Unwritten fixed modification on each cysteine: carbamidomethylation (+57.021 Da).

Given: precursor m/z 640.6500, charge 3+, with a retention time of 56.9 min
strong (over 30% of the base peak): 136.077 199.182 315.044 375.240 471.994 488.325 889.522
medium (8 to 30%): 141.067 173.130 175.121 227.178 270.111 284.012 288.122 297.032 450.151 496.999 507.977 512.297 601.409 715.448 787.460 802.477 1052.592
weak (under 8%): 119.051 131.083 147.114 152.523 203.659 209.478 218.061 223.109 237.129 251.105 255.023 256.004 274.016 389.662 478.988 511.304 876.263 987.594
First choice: TEICNYSYSSNILSIR (confidence 99%)
PTMs: only the fixed ones | Formula: C82H130N22O29S | Error: +9.7 ppm | Cleavages seen: 7 of 15 | From protein: WD repeat domain phosphoinositide-interacting protein 1 (WIPI1, Q5MNZ9) | Location: 92-107 | Precursor neutral mass: 1918.928 Da | Residues the ladder does not order: T1-S7, S14-I15
Fragment ions:
y4: 488.325
imm. Y: 136.077
y3: 375.240
y8: 889.522
internal IL-CO: 199.182
y6: 715.448
internal IL: 227.178
y5: 601.409
y9: 1052.592
y1: 175.121
internal YS-CO: 223.109
internal YS: 251.105

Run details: The sample comes from Homo sapiens. Note that fragmentation was by HCD.